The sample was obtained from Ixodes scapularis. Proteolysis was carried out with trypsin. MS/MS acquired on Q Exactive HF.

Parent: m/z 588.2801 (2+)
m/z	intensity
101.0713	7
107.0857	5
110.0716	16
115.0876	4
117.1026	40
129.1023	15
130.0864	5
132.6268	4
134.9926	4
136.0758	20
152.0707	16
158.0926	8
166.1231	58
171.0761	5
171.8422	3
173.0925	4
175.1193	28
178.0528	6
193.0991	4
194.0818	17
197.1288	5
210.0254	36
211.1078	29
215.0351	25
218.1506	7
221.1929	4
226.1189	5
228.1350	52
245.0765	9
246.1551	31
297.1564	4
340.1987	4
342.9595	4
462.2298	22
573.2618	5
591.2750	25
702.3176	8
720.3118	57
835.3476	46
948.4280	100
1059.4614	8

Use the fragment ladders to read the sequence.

The precursor, m/z 588.2801 with charge state 2+, has neutral mass 1174.546 Da.

In the y series, reading runs from the C-terminus and begins at water plus a proton (19.018):
y1 175.1193: +156.1015 = R
y2 246.1551: +71.0358 = A
y4 462.2298: +216.0747 = a gap that fits C + L/I, or D + T, or E + S (order open)
y5 591.2750: +129.0452 = E
y6 720.3118: +129.0368 = E
y7 835.3476: +115.0358 = D
y8 948.4280: +113.0804 = L/I
Interval from the last y ion to the full peptide (MH+): 227.12 = a gap that fits A + R, or L/I + N, or Q + V (order open)

Putting the steps together: [gap 227.12]LDEE[gap 216.0747]AR. This is not a full sequence. Each L may be isoleucine.

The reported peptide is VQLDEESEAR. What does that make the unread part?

Gap 227.12 -> VQ (227.127)
Gap 216.0747 -> SE (216.075)
Whole peptide: calculated 1174.547 Da, measured 1174.546.

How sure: 0.99
Fragment ions: 101.0713 = immonium Q, 158.0926 = y1-NH3, 175.1193 = y1, 211.1078 = b2-NH3, 228.1350 = b2, 245.0765 = int. DE, 246.1551 = y2, 462.2298 = y4, 573.2618 = y5-H2O, 591.2750 = y5, 702.3176 = y6-H2O, 720.3118 = y6, 835.3476 = y7, 948.4280 = y8, 1059.4614 = y9-NH3